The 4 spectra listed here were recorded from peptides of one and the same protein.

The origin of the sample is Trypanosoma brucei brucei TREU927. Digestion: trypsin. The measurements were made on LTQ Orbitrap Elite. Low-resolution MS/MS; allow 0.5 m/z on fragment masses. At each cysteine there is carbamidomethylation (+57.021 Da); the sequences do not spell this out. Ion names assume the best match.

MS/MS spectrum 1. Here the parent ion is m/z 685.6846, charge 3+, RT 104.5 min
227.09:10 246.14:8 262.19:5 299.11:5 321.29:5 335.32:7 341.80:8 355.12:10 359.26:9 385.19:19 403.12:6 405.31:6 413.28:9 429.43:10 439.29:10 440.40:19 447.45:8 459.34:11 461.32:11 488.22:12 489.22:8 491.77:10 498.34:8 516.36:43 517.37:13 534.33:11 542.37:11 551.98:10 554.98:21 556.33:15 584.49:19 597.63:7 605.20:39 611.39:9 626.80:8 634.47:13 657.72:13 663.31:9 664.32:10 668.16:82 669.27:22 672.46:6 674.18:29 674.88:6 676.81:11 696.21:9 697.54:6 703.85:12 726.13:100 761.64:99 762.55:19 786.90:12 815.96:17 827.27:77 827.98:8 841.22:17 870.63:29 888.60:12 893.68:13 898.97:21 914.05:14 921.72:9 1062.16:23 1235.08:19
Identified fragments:
  447.45 y4
  697.54 y6 +IH
  726.13 y13++
  761.64 y14++ +A
  827.27 y15++ +M
  551.98 y15+++
  870.63 y16++ +S
  898.97 y17++ +G
  403.12 b4
  534.33 b5 +M
  605.20 b6 +A
  888.60 b9 +ALV
  359.26 y3-NH3
  299.11 b3-NH3
  385.19 b4-H2O
  584.49 y10++ or y5
Match: (pyro)-QFGSMAALVEELVIHASNR - 99%

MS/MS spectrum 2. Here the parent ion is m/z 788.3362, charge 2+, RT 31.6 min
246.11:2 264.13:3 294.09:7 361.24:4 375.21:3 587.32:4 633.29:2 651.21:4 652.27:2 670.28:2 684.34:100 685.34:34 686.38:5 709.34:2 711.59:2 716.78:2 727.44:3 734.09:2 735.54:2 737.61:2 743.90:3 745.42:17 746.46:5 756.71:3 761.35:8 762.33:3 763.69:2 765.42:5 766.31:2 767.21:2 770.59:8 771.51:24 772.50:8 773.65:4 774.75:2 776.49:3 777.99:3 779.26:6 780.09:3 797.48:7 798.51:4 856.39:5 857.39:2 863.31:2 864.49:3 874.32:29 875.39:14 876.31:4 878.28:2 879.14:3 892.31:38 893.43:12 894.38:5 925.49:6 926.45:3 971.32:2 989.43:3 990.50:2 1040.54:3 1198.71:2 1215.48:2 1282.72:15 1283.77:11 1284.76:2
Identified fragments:
  361.24 y2 +WR
  587.32 y4 +PE
  684.34 y5 +P
  797.48 y6 +L
  925.49 y8 +GA
  1040.54 y9 +D
  651.21 b6
  779.26 b8 +GA
  892.31 b9 +L
  989.43 b10 +P
  1215.48 b12 +PE
  761.35 b8-H2O
  874.32 b9-H2O
  652.27 b6 iso1
  685.34 y5 iso1
  762.33 b8-H2O iso1
  780.09 b8 iso1
  798.51 y6 iso1
  875.39 b9-H2O iso1
  893.43 b9 iso1
  926.45 y8 iso1
  990.50 b10 iso1
Match: CGCGTDGALPPEWR - 99%

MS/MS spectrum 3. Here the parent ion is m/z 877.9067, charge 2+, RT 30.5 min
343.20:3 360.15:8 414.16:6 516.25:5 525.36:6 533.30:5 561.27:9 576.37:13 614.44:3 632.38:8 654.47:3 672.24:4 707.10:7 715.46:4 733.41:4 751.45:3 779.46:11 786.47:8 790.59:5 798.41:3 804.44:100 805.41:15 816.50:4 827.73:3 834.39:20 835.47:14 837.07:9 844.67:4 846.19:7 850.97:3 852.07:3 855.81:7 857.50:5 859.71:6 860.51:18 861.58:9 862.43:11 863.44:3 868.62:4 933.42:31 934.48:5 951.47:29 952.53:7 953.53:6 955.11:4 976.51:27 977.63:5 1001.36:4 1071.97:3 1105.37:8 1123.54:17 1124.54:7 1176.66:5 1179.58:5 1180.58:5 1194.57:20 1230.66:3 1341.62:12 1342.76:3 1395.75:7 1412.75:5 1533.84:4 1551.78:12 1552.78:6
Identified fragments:
  360.15 y4
  576.37 y6 +SE
  804.44 y8 +PM
  976.51 y10 +TA
  1123.54 y11 +M(ox)
  1194.57 y12 +A
  1341.62 y13 +F
  1412.75 y14 +A
  414.16 b5
  561.27 b6 +F
  632.38 b7 +A
  779.46 b8 +M(ox)
  951.47 b10 +TA
  1179.58 b12 +PM
  1551.78 b16
  786.47 y8-H2O
  857.50 y9-H2O
  1176.66 y12-H2O
  614.44 b7-H2O
  862.43 b9-H2O
  933.42 b10-H2O
  1533.84 b16-H2O
  533.30 a6
  751.45 a8
  805.41 y8 iso1
  863.44 b9-H2O iso1
  934.48 b10-H2O iso1
  952.53 b10 iso1
  977.63 y10 iso1
  1124.54 y11 iso1
  1180.58 b12 iso1
  1342.76 y13 iso1
  1552.78 b16 iso1
Match: AAAEAFAM(ox)TAPMSEGVGK - 99%

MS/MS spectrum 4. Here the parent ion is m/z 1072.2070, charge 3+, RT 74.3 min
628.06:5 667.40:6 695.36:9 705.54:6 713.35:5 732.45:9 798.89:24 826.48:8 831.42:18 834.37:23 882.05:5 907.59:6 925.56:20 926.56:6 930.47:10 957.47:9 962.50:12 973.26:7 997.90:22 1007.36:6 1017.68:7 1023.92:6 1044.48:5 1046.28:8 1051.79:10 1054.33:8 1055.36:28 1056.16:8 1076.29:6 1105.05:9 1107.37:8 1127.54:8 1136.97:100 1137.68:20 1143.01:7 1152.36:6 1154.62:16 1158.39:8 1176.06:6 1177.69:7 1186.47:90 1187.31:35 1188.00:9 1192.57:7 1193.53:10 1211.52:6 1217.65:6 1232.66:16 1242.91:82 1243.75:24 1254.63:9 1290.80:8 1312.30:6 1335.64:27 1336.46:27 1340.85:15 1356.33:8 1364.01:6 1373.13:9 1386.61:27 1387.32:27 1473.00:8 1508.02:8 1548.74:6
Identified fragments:
  732.45 y6
  831.42 y7 +V
  930.47 y8 +V
  705.54 y12++
  798.89 y14++ +GE
  834.37 y15++ +A
  962.50 y17++ +QQ
  997.90 y18++ +A
  1055.36 y19++ +D
  1136.97 y20++ +Y
  1186.47 y21++ +V
  1242.91 y22++ +L
  1335.64 y23++ +W
  1386.61 y24++ +T
  1508.02 y26++ +GW
  1548.74 b13
  1143.01 b20++
  1192.57 b21++ +V
  1373.13 b24++ +VNM(ox)
  1046.28 y19-H2O++
  713.35 b6-H2O
  826.48 b7-H2O
  925.56 b8-H2O
  1193.53 a10
  926.56 b8-H2O iso1
Match: EAGWTWLVYDAQQAGERPLLVVNM(ox)PAQR - 99%

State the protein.
Manganese/iron superoxide dismutase C-terminal domain-containing protein (Tb04.26G5.610, Q585I1).

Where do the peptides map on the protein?
CGCGTDGALPPEWR (106-119), QFGSMAALVEELVIHASNR (125-143), EAGWTWLVYDAQQAGERPLLVVNMPAQR (145-172), AAAEAFAMTAPMSEGVGK (225-242).

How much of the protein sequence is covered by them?
Residues covered: 79; residues in the protein: 439; coverage: 18%.